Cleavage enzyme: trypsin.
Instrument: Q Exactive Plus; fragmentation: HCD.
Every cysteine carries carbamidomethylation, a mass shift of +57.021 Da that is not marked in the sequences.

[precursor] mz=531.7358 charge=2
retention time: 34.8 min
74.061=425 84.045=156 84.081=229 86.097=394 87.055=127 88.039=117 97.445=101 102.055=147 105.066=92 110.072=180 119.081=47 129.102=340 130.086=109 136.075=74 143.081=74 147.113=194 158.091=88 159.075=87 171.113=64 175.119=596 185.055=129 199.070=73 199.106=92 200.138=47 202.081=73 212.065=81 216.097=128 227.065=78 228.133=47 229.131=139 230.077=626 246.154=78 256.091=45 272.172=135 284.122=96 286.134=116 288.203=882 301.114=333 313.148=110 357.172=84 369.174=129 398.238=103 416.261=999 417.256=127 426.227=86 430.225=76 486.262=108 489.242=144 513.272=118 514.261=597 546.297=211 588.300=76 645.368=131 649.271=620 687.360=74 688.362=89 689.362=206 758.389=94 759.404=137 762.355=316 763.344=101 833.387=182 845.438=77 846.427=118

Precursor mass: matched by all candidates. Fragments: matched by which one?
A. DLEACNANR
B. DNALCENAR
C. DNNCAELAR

Which one? B, DNALCENAR. The b and y ions that match come to 1 for A, 8 for B and 4 for C.

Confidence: very high, 99%
Peak identities: immonium E-H2O (84.045); immonium L/I (86.097); immonium N (87.055); a1 (88.039); immonium E (102.055); y1-NH3 (158.091); y1 (175.119); a2 (202.081); b2-H2O (212.065); y2-NH3 (229.131); b2 (230.077); y2 (246.154); b3 (301.114); y4 (489.242); y5 (649.271); y6 (762.355); y7 (833.387)